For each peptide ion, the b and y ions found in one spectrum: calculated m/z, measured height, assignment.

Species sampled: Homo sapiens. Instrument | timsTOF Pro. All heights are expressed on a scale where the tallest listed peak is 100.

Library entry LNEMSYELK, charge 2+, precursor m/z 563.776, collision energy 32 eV
1013.461 (33) (y_8)
980.439 (49) (b_8)
899.418 (51) (y_7)
867.355 (80) (b_7)
770.375 (51) (y_6)
639.335 (85) (y_5)
389.239 (100) (y_3)
357.177 (23) (b_3)

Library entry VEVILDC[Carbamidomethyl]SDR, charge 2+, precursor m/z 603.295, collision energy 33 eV
1106.515 (26) (y_9)
977.472 (33) (y_8)
878.404 (43) (y_7)
765.320 (72) (y_6)
652.236 (47) (y_5)
537.209 (42) (y_4)
441.271 (39) (b_4)
328.187 (50) (b_3)
229.118 (100) (b_2)

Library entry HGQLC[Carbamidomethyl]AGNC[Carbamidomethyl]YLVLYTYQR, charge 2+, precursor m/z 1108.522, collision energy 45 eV
998.393 (100) (b_9)
843.436 (41) (y_6)
730.352 (7) (y_5)
667.298 (64) (b_6)
567.289 (31) (y_4)
436.230 (82) (b_4)